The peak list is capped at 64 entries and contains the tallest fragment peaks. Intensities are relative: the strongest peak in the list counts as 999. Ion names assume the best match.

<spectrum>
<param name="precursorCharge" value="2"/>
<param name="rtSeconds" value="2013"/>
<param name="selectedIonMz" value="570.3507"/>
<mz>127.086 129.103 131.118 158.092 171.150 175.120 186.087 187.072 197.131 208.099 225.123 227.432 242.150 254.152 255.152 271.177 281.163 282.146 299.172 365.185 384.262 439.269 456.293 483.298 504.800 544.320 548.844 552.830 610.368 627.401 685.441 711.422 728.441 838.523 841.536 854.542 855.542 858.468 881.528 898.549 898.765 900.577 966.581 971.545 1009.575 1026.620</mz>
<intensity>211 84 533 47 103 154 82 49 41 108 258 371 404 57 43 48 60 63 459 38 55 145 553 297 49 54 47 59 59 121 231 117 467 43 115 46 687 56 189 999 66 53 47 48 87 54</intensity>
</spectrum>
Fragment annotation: 158.09 y1-17; 175.12 y1; 225.12 b2-17; 242.15 b2; 271.18 a3; 281.16 b3-18; 282.15 b3-17; 299.17 b3; 483.30 b9^2; 711.42 y6-17; 728.44 y6; 841.54 y7; 881.53 y8-17; 898.55 y8
Match: QLGLPTALK(+43.01)R
Chance of being right: 35%
Competing matches: anything else (confidence 65%)

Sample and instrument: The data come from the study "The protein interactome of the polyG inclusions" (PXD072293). Source species: Homo sapiens. Sample details: strain: HEK293T; material: cells; genotype: nuclear polyG-EGFP overexpression; treatment: transfection with polyG-EGFP plasmid; time: 48 hours post transfection; extract: purified sarcosyl-insoluble inclusion fraction. The proteins had been digested by trypsin. The measurements used timsTOF Pro as the mass spectrometer and HCD for fragmentation.